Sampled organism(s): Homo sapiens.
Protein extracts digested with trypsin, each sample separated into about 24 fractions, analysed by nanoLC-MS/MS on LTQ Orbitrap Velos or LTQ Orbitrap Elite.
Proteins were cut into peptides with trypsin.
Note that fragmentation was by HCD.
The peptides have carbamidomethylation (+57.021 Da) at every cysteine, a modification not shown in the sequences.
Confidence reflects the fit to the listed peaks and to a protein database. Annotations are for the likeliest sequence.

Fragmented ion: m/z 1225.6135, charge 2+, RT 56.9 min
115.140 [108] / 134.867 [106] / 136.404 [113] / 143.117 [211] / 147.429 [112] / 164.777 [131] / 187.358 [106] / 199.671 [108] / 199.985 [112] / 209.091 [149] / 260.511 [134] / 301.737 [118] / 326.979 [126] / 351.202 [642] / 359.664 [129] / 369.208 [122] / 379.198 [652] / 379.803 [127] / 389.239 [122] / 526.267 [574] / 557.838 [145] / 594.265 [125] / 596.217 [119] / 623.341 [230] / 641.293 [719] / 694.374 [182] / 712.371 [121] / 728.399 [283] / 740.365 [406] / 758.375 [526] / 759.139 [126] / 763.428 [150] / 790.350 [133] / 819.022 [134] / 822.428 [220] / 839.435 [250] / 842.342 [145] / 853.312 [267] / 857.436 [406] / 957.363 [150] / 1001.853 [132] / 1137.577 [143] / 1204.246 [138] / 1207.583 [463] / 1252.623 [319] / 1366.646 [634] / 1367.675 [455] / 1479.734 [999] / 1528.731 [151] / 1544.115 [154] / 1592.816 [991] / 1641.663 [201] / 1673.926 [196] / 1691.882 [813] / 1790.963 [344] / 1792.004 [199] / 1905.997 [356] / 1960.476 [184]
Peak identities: {"b2-H2O": 209.091, "b4-H2O": 379.198, "y3": 389.239, "b5-H2O": 526.267, "y5": 623.341, "b6-H2O": 641.293, "y6": 694.374, "y13++": 740.365, "b7": 758.375, "y7": 822.428, "b8-H2O": 839.435, "b8": 857.436, "y10": 1137.577, "y11": 1252.623, "y12": 1366.646, "y13": 1479.734, "y14": 1592.816, "y15": 1691.882, "y16": 1790.963, "y17": 1905.997}
Best candidate: EPGLFDVVIINDSLDQAYAELK isolated at M+1
How sure: good, 90%
Formula: C111H173N25O37; Monoisotopic mass: 2448.2424 Da; Explained intensity: 57%; Backbone bonds with an ion: 12 of 21; Species: Homo sapiens